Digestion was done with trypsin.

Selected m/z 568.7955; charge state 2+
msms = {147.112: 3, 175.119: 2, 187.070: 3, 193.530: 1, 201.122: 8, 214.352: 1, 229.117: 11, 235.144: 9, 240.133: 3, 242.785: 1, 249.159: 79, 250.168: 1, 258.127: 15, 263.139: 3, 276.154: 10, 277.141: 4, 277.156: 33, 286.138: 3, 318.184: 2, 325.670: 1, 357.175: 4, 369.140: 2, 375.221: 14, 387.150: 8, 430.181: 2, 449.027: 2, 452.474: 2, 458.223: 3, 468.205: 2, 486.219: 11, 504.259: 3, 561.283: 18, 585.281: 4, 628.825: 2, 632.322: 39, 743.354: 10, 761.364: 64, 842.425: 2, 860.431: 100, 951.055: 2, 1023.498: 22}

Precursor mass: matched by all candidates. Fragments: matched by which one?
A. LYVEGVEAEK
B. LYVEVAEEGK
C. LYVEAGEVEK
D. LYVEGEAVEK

LYVEAGEVEK, candidate C. Count of matched b and y ions: 7 for A, 6 for B, 10 for C and 8 for D.

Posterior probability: 0.99
Assigned peaks: y(1) = 147.112; y(2) = 276.154; y(3) = 375.221; y(4) = 504.259; y(5) = 561.283; y(6) = 632.322; y(7) = 761.364; y(8) = 860.431; y(9) = 1023.498; b(2) = 277.156; y(7)-H2O = 743.354; y(8)-H2O = 842.425; a(2) = 249.159; GE internal = 187.070; VE-CO internal = 201.122; VE internal = 229.117; YV-CO internal = 235.144; YV internal = 263.139; GEV internal = 286.138; VEAG internal = 357.175; EAGE internal = 387.150